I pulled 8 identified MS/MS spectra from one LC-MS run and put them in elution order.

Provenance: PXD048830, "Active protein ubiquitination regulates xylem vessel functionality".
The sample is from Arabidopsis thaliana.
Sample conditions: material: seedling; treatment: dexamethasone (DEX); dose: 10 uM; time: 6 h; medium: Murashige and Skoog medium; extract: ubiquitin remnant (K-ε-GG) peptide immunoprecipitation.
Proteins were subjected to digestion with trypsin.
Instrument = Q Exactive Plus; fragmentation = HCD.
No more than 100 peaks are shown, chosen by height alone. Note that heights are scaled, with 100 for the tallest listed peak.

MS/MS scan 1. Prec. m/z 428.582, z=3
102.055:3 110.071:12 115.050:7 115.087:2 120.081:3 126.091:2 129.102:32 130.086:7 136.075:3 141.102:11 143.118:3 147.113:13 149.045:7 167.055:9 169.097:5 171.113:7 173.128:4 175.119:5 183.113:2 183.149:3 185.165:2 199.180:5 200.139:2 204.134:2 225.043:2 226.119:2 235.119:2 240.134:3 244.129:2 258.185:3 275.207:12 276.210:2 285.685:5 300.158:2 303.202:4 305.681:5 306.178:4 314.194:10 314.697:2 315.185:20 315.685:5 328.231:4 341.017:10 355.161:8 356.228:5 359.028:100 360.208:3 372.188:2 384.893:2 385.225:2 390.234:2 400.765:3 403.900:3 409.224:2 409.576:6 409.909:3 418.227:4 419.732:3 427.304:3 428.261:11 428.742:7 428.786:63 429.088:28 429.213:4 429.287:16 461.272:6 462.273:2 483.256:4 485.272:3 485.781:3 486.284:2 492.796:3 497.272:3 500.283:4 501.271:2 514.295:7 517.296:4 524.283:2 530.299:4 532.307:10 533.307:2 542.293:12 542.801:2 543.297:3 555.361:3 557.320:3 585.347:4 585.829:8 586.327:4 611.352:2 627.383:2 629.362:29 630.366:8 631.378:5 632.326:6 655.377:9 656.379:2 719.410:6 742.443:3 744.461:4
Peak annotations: Imm-E at 102.055, y1-H2O at 129.102, y1-NH3 at 130.086, a2 at 143.118, y1 at 147.113, b2 at 171.113, internal PAA at 240.134, y2 at 275.207, y2 M+1 at 276.210, b3 at 300.158, y6-H2O^2 at 306.178, y6^2 at 315.185, y6^2 M+1 at 315.685, internal PAAD at 355.161, y3 at 390.234, internal GEK[GG] at 429.213, y4 at 461.272, y4 M+1 at 462.273, internal PAADK at 483.256, internal EK[GG]L at 485.272, y8^2 at 492.796, y5-H2O at 514.295, b4-H2O at 524.283, y5 at 532.307, y5 M+1 at 533.307, b4 at 542.293, b4 M+1 at 543.297, y9^2 at 557.320, y10^2 at 585.829, y10^2 M+1 at 586.327, y6-H2O at 611.352, a5 at 627.383, y6 at 629.362, y6 M+1 at 630.366, b5 at 655.377, b5 M+1 at 656.379, y7 at 742.443
Match: IGEK[GG]LPAADKK, very high
PTMs: a diglycine remnant of ubiquitin on K4; Elemental formula: C56H98N16O18; Bond coverage: 10 of 10

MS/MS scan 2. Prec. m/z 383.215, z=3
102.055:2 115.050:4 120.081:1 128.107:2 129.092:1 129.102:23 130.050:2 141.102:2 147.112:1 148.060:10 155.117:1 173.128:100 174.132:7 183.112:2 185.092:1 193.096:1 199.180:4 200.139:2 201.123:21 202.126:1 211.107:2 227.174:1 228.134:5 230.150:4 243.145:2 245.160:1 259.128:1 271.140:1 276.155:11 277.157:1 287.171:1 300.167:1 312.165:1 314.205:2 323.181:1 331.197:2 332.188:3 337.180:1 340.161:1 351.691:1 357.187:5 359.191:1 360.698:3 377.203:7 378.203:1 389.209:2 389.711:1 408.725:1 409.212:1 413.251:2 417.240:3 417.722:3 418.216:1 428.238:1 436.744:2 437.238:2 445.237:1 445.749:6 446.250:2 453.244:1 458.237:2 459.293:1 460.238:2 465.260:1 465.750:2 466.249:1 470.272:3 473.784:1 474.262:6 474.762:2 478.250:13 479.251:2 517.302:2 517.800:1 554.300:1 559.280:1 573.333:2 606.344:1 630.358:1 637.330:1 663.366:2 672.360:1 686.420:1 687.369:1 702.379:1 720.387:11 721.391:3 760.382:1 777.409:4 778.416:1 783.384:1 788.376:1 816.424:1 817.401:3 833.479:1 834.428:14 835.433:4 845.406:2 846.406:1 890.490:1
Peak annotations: Imm-E at 102.055, y1-H2O at 130.050, y1 at 148.060, a2 at 173.128, a2 M+1 at 174.132, b2-H2O at 183.112, internal LI-CO at 199.180, internal IN-CO at 200.139, b2 at 201.123, b2 M+1 at 202.126, internal LI at 227.174, internal IN at 228.134, internal TK at 230.150, y2-NH3 at 259.128, y2 at 276.155, y2 M+1 at 277.157, b3 at 314.205, internal TTK at 331.197, y5-H2O^2 at 351.691, internal NK[GG] at 357.187, y3-H2O at 359.191, y5^2 at 360.698, y3 at 377.203, y3 M+1 at 378.203, y6^2 at 417.722, b7^2 at 436.744, internal K[GG]TT at 445.237, internal NK[GG]T at 458.237, y4-H2O at 460.238, y7-H2O^2 at 465.260, y7-NH3^2 at 465.750, y7-NH3^2 M+1 at 466.249, internal INK[GG] at 470.272, y7^2 at 474.262, y7^2 M+1 at 474.762, y4 at 478.250, y4 M+1 at 479.251, internal NK[GG]TT at 559.280, internal K[GG]TTK at 573.333, y5-H2O at 702.379, y5 at 720.387, y5 M+1 at 721.391, y6-H2O at 816.424, y6-NH3 at 817.401, y6 at 834.428, y6 M+1 at 835.433
Match: SLINK[GG]TTKE, very high
PTMs: a diglycine remnant of ubiquitin on K5; Elemental formula: C48H86N14O18; Bond coverage: 7 of 8; Source protein: Histone H2A variant 1 (H2AV, O23628)

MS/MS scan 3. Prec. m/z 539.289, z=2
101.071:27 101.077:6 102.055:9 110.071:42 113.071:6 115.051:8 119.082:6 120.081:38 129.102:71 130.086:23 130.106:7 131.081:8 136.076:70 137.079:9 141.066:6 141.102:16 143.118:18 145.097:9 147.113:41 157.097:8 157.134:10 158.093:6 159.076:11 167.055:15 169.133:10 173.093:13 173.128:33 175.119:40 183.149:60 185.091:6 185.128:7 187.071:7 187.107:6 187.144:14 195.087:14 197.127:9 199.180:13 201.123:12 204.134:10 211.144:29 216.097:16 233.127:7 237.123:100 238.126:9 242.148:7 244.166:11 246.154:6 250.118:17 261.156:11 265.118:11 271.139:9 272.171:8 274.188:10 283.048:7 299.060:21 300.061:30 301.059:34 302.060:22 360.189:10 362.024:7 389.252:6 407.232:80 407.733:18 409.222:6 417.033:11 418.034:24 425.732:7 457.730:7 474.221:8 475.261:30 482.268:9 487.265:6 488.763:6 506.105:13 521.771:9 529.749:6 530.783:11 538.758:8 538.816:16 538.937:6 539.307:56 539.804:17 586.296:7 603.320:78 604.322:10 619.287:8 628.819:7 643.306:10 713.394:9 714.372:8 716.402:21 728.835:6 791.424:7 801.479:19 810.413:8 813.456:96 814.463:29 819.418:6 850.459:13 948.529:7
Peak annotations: Imm-Q at 101.071, Imm-Y at 136.076, Imm-Y M+1 at 137.079, y1-NH3 at 158.093, y1 at 175.119, a2 at 237.123, a2 M+1 at 238.126, y2 at 246.154, b2 at 265.118, y8^2 at 407.232, y8^2 M+1 at 407.733, b4 at 475.261, y9^2 at 488.763, b5 at 603.320, b5 M+1 at 604.322, b6-NH3 at 643.306, y7 at 716.402, y8 at 813.456, y8 M+1 at 814.463
Match: TYPIQGATAR, very high
PTMs: none; Elemental formula: C47H76N14O15; Bond coverage: 7 of 9

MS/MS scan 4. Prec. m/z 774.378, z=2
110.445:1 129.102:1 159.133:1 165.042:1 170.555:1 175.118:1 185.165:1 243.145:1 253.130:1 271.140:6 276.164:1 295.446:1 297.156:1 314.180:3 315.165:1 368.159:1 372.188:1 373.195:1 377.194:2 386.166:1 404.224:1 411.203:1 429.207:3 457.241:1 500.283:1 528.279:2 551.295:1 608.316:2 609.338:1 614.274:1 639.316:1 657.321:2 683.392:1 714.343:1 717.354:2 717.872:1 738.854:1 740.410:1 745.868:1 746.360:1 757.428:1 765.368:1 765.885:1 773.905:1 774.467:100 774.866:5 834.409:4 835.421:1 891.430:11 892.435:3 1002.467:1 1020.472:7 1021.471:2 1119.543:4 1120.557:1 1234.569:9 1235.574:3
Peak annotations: y1 at 175.118, y2 at 276.164, b2-NH3 at 297.156, b2 at 314.180, y3 at 404.224, b3-H2O at 411.203, b3 at 429.207, internal K[GG]DV at 457.241, a4 at 500.283, b4 at 528.279, y4 at 551.295, y5 at 608.316, b5-H2O at 639.316, b5 at 657.321, b6 at 714.343, y12^2 at 738.854, precursor-H2O^2 at 765.368, y7 at 834.409, y8 at 891.430, y8 M+1 at 892.435, y9-H2O at 1002.467, y9 at 1020.472, y9 M+1 at 1021.471, y10 at 1119.543, y11 at 1234.569, y11 M+1 at 1235.574
Match: AK[GG]DVEGPEGFQTR, very high
PTMs: a diglycine remnant of ubiquitin on K2; Elemental formula: C65H102N20O24; Bond coverage: 11 of 12

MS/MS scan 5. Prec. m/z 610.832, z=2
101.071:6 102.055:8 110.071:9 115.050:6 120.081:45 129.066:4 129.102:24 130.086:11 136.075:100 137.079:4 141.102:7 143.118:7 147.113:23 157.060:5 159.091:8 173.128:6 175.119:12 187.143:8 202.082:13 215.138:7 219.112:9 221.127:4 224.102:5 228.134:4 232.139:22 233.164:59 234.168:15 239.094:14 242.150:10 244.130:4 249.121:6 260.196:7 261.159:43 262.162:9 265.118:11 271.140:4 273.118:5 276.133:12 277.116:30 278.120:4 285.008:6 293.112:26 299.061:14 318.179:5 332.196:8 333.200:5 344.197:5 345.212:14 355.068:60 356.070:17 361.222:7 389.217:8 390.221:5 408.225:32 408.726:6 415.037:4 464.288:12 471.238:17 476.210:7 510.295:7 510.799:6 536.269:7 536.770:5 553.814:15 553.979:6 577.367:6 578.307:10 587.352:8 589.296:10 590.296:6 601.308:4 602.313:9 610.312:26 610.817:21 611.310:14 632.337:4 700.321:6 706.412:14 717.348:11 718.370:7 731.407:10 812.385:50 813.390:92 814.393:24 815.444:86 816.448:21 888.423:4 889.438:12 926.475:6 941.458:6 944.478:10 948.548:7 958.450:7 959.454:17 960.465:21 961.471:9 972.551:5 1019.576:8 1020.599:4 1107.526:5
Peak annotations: Imm-E at 102.055, Imm-F at 120.081, y1-H2O at 129.102, y1-NH3 at 130.086, y1 at 147.113, b2 at 202.082, y2 at 260.196, b3 at 273.118, y4 at 464.288, y8^2 at 510.295, y8^2 M+1 at 510.799, y5 at 577.367, y6 at 706.412, y7 at 948.548, y8 at 1019.576
Match: SNAK[GG]EIGFIK, high
PTMs: a diglycine remnant of ubiquitin on K4; Elemental formula: C54H89N15O17; Bond coverage: 7 of 9

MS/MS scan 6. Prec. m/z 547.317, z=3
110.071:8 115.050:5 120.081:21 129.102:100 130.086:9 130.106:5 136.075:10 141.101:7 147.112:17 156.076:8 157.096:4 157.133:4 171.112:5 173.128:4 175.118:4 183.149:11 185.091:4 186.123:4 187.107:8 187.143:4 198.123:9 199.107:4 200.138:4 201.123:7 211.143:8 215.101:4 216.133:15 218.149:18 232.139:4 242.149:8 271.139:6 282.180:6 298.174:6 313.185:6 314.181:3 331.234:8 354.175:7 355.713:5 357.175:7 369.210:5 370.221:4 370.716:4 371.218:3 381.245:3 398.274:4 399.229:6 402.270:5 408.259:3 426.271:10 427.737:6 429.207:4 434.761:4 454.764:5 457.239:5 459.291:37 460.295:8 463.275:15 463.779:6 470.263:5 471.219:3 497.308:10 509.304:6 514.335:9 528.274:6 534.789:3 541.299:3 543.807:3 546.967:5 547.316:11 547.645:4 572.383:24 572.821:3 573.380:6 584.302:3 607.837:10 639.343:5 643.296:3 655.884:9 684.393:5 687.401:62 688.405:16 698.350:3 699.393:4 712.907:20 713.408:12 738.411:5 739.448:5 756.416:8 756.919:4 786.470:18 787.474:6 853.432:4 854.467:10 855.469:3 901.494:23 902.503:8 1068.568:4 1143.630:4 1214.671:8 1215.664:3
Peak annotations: y1-H2O at 129.102, y1-NH3 at 130.086, y1-H2O M+1 at 130.106, y1 at 147.112, b3^2 at 157.096, internal IG at 171.112, internal PI-CO at 183.149, internal SP at 185.091, internal DV-CO at 187.107, b2-H2O at 198.123, b2-NH3 at 199.107, y2-H2O at 200.138, y2-NH3 at 201.123, internal PI at 211.143, internal DV at 215.101, b2 at 216.133, y2 at 218.149, internal IGA at 242.149, internal PIA at 282.180, internal SPI at 298.174, b3 at 313.185, internal AK[GG] at 314.181, y3 at 331.234, internal DIGA at 357.175, internal SPIA at 369.210, b6^2 at 370.221, a4 at 398.274, y4 at 402.270, b4-H2O at 408.259, b4 at 426.271, b7^2 at 427.737, internal AK[GG]D at 429.207, internal K[GG]DV at 457.239, y5 at 459.291, y5 M+1 at 460.295, b5 at 497.308, internal AK[GG]DV at 528.274, b9^2 at 534.789, precursor^3 at 547.316, y6 at 572.383, y11^2 at 607.837, internal PIAK[GG]D at 639.343, y7 at 687.401, y7 M+1 at 688.405, y13^2 at 712.907, y13^2 M+1 at 713.408, b14-H2O^2 at 738.411, b6 at 739.448, y14^2 at 756.416, y14^2 M+1 at 756.919, y8 at 786.470, y8 M+1 at 787.474, b7 at 854.467, b7 M+1 at 855.469, y9 at 901.494, y9 M+1 at 902.503, b9 at 1068.568, y10 at 1143.630, y11 at 1214.671, y11 M+1 at 1215.664
Match: KSPIAK[GG]DVDIGALAK, very high
PTMs: a diglycine remnant of ubiquitin on K6; Elemental formula: C72H126N20O23; Bond coverage: 14 of 14

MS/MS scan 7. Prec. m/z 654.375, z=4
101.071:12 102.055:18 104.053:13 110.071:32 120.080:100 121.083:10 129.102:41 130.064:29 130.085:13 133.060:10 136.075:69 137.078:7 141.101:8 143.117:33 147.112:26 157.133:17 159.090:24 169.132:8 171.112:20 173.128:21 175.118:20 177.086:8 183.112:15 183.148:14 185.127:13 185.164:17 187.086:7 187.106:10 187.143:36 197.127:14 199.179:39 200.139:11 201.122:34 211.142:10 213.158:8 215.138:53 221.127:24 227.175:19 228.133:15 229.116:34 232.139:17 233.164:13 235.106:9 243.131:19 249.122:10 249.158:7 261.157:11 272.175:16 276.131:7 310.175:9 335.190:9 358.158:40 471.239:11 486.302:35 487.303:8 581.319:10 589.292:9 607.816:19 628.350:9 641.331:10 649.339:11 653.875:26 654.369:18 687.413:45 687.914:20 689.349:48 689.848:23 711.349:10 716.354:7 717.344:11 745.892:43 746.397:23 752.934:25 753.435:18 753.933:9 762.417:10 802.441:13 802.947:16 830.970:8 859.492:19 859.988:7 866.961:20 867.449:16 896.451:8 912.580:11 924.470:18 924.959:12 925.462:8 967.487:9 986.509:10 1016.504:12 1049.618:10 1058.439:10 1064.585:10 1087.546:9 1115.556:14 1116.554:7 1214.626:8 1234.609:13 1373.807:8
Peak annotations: Imm-M at 104.053, Imm-H at 110.071, y1-H2O at 129.102, y1-NH3 at 130.085, y1 at 147.112, a2 at 199.179, b2 at 227.175, y3 at 486.302, y3 M+1 at 487.303, b6-H2O at 581.319, precursor^4 at 654.369, y11^2 at 687.413, y11^2 M+1 at 687.914, y12^2 at 752.934, y12^2 M+1 at 753.435, y12^2 M+2 at 753.933, y14^2 at 830.970, y15^2 at 859.492, y15^2 M+1 at 859.988, y7 at 912.580, y11 at 1373.807
Match: LLGDVTIANGGVMPNIHSLLLPK[GG]K, high
PTMs: a diglycine remnant of ubiquitin on K23; Elemental formula: C117H200N32O33S; Bond coverage: 8 of 23; Source protein: Probable histone H2A.2 (At3g20670, Q9LHQ5)

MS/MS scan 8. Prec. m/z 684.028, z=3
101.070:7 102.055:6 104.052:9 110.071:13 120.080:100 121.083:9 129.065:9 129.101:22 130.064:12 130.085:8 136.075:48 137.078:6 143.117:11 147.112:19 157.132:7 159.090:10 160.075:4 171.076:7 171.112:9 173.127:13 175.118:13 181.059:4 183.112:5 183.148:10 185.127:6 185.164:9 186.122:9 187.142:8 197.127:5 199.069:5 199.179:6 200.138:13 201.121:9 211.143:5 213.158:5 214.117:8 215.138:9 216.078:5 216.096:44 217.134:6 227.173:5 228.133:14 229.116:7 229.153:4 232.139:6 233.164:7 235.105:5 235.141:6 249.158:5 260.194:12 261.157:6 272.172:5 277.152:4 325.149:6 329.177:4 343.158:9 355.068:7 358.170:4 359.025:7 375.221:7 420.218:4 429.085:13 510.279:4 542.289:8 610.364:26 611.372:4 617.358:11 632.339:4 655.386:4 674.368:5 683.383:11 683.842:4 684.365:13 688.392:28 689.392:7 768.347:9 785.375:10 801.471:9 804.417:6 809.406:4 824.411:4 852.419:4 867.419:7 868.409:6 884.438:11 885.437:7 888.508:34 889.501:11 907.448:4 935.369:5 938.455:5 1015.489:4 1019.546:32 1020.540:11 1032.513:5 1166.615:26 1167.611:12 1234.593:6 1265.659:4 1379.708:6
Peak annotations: Imm-E at 102.055, Imm-M at 104.052, Imm-F at 120.080, Imm-F M+1 at 121.083, y1-H2O at 129.101, y1-NH3 at 130.085, y1 at 147.112, internal IA-CO at 157.132, internal SI-CO at 173.127, internal SI-H2O at 183.112, internal IA at 185.127, internal NV-CO at 186.122, b2-NH3 at 199.069, internal NL-CO at 200.138, internal SI at 201.121, internal NV at 214.117, b2 at 216.096, internal NL at 228.133, internal VE at 229.116, y2 at 260.194, internal NVE-H2O at 325.149, b3 at 329.177, internal NVE at 343.158, internal K[GG]D at 358.170, y3 at 375.221, y8^2 at 510.279, b5 at 542.289, y4 at 617.358, y5 at 688.392, y5 M+1 at 689.392, b7-NH3 at 768.347, b7 at 785.375, y6 at 801.471, y13^2 at 804.417, b8-NH3 at 867.419, b8 at 884.438, b8 M+1 at 885.437, y7 at 888.508, y8 at 1019.546, y9 at 1166.615, y9 M+1 at 1167.611, y11 at 1379.708
Match: TNLNVENVFMSIAK[GG]DIK, very high
PTMs: a diglycine remnant of ubiquitin on K14; Elemental formula: C89H148N24O29S; Bond coverage: 15 of 16; Source protein: Ras-related protein RABE1d (RABE1D, Q9LZD4)